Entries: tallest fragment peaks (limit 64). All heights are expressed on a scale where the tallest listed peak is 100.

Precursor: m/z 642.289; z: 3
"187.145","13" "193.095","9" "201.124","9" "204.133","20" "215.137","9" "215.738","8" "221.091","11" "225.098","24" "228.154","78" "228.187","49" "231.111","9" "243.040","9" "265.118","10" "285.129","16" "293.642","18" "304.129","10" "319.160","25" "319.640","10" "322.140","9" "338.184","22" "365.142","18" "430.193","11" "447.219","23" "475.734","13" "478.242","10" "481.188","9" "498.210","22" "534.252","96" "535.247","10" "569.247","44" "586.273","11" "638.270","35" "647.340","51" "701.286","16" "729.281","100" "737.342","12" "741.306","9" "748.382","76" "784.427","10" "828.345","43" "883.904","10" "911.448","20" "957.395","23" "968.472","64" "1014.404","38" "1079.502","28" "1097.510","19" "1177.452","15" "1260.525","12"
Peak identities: internal-TL-28 187.15; internal-GY-28 193.10; internal-LS 201.12; y2 204.13; internal-TL 215.14; internal-GY 221.09; b2 225.10; internal-YT 265.12; b5^2+ 285.13; internal-GYT-18 304.13; y3 319.16; internal-GYT 322.14; b3 338.18; b6^2+ 365.14; y4-17 430.19; y4 447.22; y9-18^2+ 475.73; b4 498.21; y5 534.25; b5 569.25; y6 647.34; a6 701.29; b6 729.28; y7 748.38; b7 828.35; y8 911.45; b8 957.40; y9 968.47; b9 1014.40; y10-18 1079.50; y10 1097.51; b11-18 1260.53
Proposed peptides:
1) SHLC(cam)AC(cam)VEGYTLSQDGK [99%]
Mods: carbamidomethylation on C4 and carbamidomethylation on C6
Molecular formula: C79H125N23O29S2
Explained intensity: 74%
Bond coverage: 14 of 16
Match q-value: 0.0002
From protein: Pro-epidermal growth factor (EGF, F7B762)
Taxon: Equus caballus

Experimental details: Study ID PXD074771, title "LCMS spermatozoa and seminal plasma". Sample origin: Equus caballus. Recorded for this sample: material: spermatozoa (semen pellet). Proteolytic enzyme: trypsin. Spectra were acquired by HCD fragmentation; the instrument was Q Exactive HF.